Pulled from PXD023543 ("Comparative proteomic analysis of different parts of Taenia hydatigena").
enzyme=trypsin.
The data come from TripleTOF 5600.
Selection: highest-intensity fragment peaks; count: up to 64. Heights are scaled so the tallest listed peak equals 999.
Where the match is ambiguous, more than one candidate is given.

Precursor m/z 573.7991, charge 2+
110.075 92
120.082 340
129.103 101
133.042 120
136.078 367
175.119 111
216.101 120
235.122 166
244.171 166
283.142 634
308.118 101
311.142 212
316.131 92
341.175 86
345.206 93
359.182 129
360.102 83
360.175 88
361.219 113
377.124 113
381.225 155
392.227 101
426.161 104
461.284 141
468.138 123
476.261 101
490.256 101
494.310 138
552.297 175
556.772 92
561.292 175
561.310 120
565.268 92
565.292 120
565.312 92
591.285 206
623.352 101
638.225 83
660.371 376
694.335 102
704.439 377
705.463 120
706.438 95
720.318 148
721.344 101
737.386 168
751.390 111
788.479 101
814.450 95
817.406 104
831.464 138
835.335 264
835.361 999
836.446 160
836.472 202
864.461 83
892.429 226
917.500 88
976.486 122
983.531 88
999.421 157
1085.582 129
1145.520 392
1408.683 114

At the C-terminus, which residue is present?
Lysine, i.e. K.

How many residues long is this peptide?
9 residues long.

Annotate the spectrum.
381.225,y3 +HPK
494.310,y4 +L
623.352,y5 +E
737.386,y6 +N
836.472,y7 +V
983.531,y8 +F
311.142,b2 +YF
129.103,y1-H2O
283.142,a2
565.292,parent-NH3²⁺
120.082,F immonium
136.078,Y immonium

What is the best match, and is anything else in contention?
YFVNELHPK
Reliability: near certain
Also possible: none close